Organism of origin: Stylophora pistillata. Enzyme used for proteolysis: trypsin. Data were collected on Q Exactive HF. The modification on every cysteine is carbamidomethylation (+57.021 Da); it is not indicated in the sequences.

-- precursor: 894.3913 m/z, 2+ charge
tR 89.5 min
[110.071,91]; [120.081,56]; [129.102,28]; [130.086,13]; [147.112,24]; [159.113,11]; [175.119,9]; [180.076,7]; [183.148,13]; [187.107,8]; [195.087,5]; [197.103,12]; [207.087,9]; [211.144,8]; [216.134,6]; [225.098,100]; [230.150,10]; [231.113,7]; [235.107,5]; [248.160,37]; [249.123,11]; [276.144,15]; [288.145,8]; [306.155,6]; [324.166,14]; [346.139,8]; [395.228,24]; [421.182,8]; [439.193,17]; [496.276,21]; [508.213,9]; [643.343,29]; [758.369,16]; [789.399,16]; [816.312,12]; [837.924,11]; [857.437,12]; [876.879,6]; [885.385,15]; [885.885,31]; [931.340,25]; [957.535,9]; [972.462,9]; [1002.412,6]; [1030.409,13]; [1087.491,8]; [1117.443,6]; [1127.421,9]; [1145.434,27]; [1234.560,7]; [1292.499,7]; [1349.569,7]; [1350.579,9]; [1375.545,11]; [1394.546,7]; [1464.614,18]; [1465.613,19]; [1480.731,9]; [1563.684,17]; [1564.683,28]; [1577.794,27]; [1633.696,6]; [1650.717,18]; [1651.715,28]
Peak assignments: 147.112: y1, 248.160: y2, 395.228: y3, 496.276: y4, 643.343: y5, 758.369: y6, 857.437: y7, 972.462: y8, 1087.491: y9, 1234.560: y10, 1464.614: y12, 1563.684: y13, 1650.717: y14, 225.098: b2, 324.166: b3, 439.193: b4, 816.312: b7, 931.340: b8, 1030.409: b9, 1145.434: b10, 1292.499: b11, 129.102: y1-H2O, 130.086: y1-NH3, 230.150: y2-H2O, 1633.696: y14-NH3, 207.087: b2-H2O, 306.155: b3-H2O, 421.182: b4-H2O, 1127.421: b10-H2O, 1375.545: b12-H2O, 197.103: a2, 1002.412: a9, 1117.443: a10, 885.385: parent-H2O²⁺, 159.113: int. SV-CO, 187.107: int. SV, 231.113: int. FT-H2O, 249.123: int. FT, 110.071: imm. H, 120.081: imm. F, 1465.613: y12 iso1, 1564.683: y13 iso1, 1651.715: y14 iso1
Candidate: HSVDS[Formyl]FDDVDFTFTK, 85%
Molecular formula: C80H110N18O29; Backbone bonds with an ion: 14 of 14; Order not fixed by the main ion series: none